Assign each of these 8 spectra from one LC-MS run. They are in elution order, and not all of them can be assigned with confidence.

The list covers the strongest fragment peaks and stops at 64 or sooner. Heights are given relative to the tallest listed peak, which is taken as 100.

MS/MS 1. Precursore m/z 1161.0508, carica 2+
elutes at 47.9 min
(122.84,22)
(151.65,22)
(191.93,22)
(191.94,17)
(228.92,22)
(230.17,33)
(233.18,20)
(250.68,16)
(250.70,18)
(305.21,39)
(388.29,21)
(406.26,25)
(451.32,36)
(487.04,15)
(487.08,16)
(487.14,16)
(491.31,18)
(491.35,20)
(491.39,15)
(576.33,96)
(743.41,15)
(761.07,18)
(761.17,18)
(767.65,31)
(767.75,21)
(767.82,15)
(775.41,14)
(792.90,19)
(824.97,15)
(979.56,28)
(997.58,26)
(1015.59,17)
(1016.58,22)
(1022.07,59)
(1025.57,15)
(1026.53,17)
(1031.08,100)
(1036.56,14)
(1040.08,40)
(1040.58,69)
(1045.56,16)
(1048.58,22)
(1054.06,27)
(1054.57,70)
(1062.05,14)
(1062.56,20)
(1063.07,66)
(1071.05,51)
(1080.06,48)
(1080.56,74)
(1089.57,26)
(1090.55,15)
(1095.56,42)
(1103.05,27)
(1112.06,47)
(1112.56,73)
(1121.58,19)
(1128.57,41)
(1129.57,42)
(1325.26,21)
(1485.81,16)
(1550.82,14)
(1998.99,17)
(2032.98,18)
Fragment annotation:
y1 +K(+304.21): 451.32
y8: 1128.57
b1 +(+304.21)-T: 406.26
b6: 1026.53
y12-H3PO4++: 775.41
b3-H3PO4: 576.33
b7-H3PO4: 1095.56
parent-H3PO4++: 1112.06
cleaved tag: 305.21
parent-H3PO4++ isotope: 1112.56
Candidates, best first:
* (+304.21)-TST(+79.97)PVRS(+79.97)PGGSTMM(+15.99)K(+304.21) (uncertain, 45%)
* (+304.21)-TST(+79.97)PVRS(+79.97)PGGSTM(+15.99)MK(+304.21) (outside chance, 35%)
* (+304.21)-TS(+79.97)TPVRS(+79.97)PGGSTM(+15.99)MK(+304.21) (outside chance, 5%)

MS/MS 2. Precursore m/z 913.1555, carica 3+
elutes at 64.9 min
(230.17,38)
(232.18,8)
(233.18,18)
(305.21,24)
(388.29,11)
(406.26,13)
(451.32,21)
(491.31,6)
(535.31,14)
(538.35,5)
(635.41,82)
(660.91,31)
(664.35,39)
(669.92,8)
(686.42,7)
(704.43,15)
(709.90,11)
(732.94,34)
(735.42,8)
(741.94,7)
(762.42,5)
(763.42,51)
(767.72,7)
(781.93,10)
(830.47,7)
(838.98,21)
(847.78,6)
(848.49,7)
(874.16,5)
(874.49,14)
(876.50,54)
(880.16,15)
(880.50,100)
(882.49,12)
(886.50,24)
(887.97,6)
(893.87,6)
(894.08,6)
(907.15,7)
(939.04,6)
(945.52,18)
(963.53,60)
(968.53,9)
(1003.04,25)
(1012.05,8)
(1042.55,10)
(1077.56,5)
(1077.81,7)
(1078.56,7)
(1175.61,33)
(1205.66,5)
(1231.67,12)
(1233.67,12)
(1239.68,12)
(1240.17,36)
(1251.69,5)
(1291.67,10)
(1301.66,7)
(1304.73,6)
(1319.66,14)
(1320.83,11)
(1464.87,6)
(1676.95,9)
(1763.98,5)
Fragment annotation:
y1 +K(+304.21): 451.32
y2 +S: 538.35
y3 +P: 635.41
y7++: 709.90
y9++ +GS: 781.93
y11++ +PD: 887.97
b1 +(+304.21)-T: 406.26
b2 +E: 535.31
b3 +E: 664.35
b4 +V: 763.42
b5 +L: 876.50
b6 +S: 963.53
b8 +PD: 1175.61
b10 +GS: 1319.66
b13++ +PSK(+304.21): 968.53
y4-H3PO4: 704.43
y7-H3PO4++: 660.91
y9-H3PO4: 1464.87
y9-H3PO4++: 732.94
y11-H3PO4: 1676.95
y11-H3PO4++: 838.98
y12-H3PO4: 1763.98
y12-H3PO4++: 882.49
y13-H3PO4++: 939.04
b6-H2O: 945.52
b10-H2O: 1301.66
b14-H3PO4++: 1003.04
a4: 735.42
a10: 1291.67
parent-H3PO4+++: 880.50
parent-H2O+++: 907.15
cleaved tag: 305.21
Candidates, best first:
* (+304.21)-TEEVLSPDGSPSK(+304.21)S(+79.97)PSK(+304.21) (secure, 98%)

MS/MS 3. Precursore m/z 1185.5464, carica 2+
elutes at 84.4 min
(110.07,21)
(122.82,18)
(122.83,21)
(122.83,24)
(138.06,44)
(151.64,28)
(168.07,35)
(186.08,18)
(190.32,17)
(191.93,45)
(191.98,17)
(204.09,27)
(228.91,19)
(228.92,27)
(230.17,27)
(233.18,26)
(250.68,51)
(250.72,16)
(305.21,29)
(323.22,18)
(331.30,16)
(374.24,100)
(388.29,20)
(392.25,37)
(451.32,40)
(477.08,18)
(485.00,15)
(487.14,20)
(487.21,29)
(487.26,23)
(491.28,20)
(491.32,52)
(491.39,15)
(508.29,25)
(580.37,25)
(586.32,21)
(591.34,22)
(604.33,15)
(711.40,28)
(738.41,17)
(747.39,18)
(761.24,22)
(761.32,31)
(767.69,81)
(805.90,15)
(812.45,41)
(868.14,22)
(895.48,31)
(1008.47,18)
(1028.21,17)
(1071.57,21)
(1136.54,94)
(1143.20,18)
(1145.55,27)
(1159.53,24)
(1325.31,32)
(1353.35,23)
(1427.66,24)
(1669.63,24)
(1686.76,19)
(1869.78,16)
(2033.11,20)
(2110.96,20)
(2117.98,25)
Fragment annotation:
y1 +K(+304.21): 451.32
y2 +E: 580.37
y3 +M: 711.40
y4 +T: 812.45
y8: 1427.66
b1 +(+304.21)-S: 392.25
b3 +PD: 604.33
b3-H2O: 586.32
parent-H3PO4++: 1136.54
cleaved tag: 305.21
Candidates, best first:
* (+304.21)-SPDT(+79.97)SAYC(+57.02)YETMEK(+304.21) (uncertain, 40%)
* (+304.21)-SPDTS(+79.97)AYC(+57.02)YETMEK(+304.21) (outside chance, 30%)
* (+304.21)-S(+79.97)PDTSAYC(+57.02)YETMEK(+304.21) (outside chance, 20%)

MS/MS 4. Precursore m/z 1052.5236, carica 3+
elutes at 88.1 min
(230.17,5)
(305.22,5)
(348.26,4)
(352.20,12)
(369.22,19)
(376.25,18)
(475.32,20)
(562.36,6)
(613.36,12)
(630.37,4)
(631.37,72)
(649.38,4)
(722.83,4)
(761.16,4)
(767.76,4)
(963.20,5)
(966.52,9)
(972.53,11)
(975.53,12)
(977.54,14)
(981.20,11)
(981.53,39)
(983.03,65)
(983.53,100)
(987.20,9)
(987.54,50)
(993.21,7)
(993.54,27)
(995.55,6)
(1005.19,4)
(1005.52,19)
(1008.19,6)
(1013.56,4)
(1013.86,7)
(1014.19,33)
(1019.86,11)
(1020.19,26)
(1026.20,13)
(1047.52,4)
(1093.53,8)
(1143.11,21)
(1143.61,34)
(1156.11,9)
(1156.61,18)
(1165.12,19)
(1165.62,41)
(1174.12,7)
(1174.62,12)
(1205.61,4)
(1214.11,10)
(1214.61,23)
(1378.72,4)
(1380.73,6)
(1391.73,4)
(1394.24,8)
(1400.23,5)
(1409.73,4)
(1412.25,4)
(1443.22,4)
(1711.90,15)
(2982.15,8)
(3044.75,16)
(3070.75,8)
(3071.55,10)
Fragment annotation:
y3 +PPR: 369.22
y18: 1711.90
y20++ +PR: 983.03
y24++: 1214.11
b1 +(+304.21)-A: 376.25
b2 +V: 475.32
b3 +S: 562.36
b10++: 722.83
y3-NH3: 352.20
y24-H3PO4++: 1165.12
b4-H3PO4: 631.37
b8-H3PO4: 1093.53
a1: 348.26
parent-H3PO4+++: 1019.86
cleaved tag: 305.22
y20++ isotope: 983.53
parent-H3PO4+++ isotope: 1020.19
y24-H3PO4++ isotope: 1165.62
y24++ isotope: 1214.61
Candidates, best first:
* (+304.21)-AVSS(+79.97)PPTS(+79.97)PRPGSAATISSSASNIVPPR (probable, 85%)
* something else (outside chance, 15%)

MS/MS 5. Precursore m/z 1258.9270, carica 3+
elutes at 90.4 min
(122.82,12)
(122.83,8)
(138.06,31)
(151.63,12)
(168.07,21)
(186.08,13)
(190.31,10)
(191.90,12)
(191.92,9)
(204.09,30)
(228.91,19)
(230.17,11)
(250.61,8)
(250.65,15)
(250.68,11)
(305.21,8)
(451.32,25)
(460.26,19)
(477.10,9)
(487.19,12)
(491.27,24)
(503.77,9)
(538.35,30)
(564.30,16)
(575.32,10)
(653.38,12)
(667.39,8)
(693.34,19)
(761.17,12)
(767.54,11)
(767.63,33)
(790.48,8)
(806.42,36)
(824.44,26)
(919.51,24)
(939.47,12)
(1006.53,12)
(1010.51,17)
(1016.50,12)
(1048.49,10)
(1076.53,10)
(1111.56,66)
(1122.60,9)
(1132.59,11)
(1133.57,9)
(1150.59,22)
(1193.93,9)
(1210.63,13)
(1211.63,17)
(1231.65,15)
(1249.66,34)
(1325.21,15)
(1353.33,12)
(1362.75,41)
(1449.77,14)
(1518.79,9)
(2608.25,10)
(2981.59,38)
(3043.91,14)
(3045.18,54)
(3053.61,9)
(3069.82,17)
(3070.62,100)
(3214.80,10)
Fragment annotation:
y1 +K(+304.21): 451.32
y2 +S: 538.35
y3 +D: 653.38
y5 +GN: 824.44
b3 +(+304.21)-GSD: 564.30
b4 +E: 693.34
b5 +L: 806.42
b6 +L: 919.51
b7 +S: 1006.53
b9 +GS: 1150.59
b10 +V: 1249.66
b11 +L: 1362.75
b12 +S: 1449.77
b9-H2O: 1132.59
b10-H2O: 1231.65
b13-H2O: 1518.79
a9: 1122.60
cleaved tag: 305.21
Candidates, best first:
* (+304.21)-GSDELLSGSVLSSPNSNM(+15.99)SGM(+15.99)VVT(+79.97)ANGNDSK(+304.21) (outside chance, 30%)
* (+304.21)-GSDELLSGSVLSS(+79.97)PNSNM(+15.99)SGM(+15.99)VVTANGNDSK(+304.21) (outside chance, 30%)
* (+304.21)-GSDELLSGSVLSSPNSNM(+15.99)S(+79.97)GM(+15.99)VVTANGNDSK(+304.21) (outside chance, 10%)
* (+304.21)-GSDELLSGSVLSSPNS(+79.97)NM(+15.99)SGM(+15.99)VVTANGNDSK(+304.21) (outside chance, 10%)

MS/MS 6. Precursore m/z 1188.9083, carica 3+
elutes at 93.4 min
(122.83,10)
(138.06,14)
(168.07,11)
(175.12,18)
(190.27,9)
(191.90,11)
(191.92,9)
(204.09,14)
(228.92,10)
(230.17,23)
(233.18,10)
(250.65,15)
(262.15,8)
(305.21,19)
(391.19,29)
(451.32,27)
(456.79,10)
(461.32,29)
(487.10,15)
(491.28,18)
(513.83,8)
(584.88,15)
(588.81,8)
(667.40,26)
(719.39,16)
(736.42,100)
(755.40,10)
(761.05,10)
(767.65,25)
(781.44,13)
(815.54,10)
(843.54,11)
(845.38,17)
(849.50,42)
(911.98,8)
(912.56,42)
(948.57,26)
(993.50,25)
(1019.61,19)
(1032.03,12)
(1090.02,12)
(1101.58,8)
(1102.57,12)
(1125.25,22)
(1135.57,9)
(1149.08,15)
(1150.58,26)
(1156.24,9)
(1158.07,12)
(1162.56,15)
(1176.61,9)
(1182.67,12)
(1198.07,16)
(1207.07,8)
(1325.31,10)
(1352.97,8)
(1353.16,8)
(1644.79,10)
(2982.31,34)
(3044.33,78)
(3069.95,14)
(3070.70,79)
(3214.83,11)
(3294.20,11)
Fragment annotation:
y1 +R: 175.12
y3 +TD: 391.19
y9: 845.38
y16++: 993.50
b4: 781.44
parent-H3PO4+++: 1156.24
cleaved tag: 305.21
Candidates, best first:
* (+304.21)-FTIDS(+79.97)DAISASSPEK(+304.21)EPQQPAGGGDTDR (uncertain, 55%)
* something else (uncertain, 45%)

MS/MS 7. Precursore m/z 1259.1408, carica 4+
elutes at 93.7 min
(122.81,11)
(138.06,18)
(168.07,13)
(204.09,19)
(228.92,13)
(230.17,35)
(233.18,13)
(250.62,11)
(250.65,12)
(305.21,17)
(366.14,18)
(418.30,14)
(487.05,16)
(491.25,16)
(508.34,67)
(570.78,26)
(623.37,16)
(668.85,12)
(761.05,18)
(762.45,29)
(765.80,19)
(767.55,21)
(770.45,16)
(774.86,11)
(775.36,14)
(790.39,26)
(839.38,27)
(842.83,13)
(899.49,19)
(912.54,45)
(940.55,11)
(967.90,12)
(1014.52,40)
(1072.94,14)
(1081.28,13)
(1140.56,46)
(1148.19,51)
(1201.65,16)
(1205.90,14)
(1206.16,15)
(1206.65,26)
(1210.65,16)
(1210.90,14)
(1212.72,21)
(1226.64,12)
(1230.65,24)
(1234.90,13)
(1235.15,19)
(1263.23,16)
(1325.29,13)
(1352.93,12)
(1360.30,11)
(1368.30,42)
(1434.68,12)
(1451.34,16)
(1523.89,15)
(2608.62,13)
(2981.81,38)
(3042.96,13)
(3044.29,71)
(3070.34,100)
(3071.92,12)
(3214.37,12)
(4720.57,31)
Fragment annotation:
y2 +GK(+304.21): 508.34
b1 +(+304.21)-I: 418.30
b4 +TNH: 770.45
b5 +E: 899.49
b6 +D: 1014.52
b11++: 774.86
b12++ +E: 839.38
b8-H3PO4: 1140.56
b8-H3PO4++: 570.78
b10-H3PO4++: 668.85
b12-H3PO4++: 790.39
cleaved tag: 305.21
b11++ isotope: 775.36
Candidates, best first:
* (+304.21)-ITNHEDGS(+79.97)PVNEPNETT(+79.97)PLTEPEK(+304.21)LPLK(+304.21)EENGK(+304.21) (uncertain, 55%)
* (+304.21)-ITNHEDGS(+79.97)PVNEPNET(+79.97)TPLTEPEK(+304.21)LPLK(+304.21)EENGK(+304.21) (outside chance, 15%)
* (+304.21)-ITNHEDGS(+79.97)PVNEPNETTPLT(+79.97)EPEK(+304.21)LPLK(+304.21)EENGK(+304.21) (outside chance, 15%)

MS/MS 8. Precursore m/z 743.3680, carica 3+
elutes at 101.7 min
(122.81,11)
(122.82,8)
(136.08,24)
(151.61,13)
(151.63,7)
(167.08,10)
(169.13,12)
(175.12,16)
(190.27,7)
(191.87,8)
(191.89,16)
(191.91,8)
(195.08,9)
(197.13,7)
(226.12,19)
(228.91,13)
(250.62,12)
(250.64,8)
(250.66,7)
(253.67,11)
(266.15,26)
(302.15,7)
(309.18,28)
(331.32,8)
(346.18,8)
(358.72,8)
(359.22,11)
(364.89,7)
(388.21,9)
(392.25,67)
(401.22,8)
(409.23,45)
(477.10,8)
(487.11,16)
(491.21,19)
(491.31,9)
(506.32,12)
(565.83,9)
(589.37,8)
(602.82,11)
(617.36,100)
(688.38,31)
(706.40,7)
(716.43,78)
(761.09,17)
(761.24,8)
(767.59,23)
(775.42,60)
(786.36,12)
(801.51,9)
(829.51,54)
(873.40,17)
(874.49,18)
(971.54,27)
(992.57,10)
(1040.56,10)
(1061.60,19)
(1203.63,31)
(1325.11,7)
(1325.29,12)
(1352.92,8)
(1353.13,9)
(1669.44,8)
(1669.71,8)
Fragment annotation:
y1 +R: 175.12
y3 +PH: 409.23
y6 +PLS(+79.97): 786.36
y7 +S: 873.40
b1 +(+304.21)-S: 392.25
b3 +PQ: 617.36
b4 +V: 716.43
b5 +L: 829.51
b6 +Y: 992.57
y7-H3PO4: 775.42
y7-H3PO4++: 388.21
y8-H3PO4: 874.49
y9-H3PO4: 971.54
b7-H3PO4: 1061.60
a3: 589.37
int PV-CO: 169.13
int PV: 197.13
int PQ: 226.12
immonium Y: 136.08
Candidates, best first:
* (+304.21)-SPQVLYS(+79.97)PVSPLS(+79.97)PHR (probable, 95%)

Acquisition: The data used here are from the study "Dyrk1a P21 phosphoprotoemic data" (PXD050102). The sample analysed here came from Mus musculus. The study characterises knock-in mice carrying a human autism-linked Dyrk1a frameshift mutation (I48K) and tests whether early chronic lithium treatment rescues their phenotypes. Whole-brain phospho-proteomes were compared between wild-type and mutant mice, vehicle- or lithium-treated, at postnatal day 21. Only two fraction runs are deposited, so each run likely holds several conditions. Experimental condition: material: whole brain; time: postnatal day 21; extract: phosphopeptide immunoaffinity enrichment. Proteins were digested with trypsin. The instrument in this experiment was Orbitrap Fusion; ions were fragmented by HCD.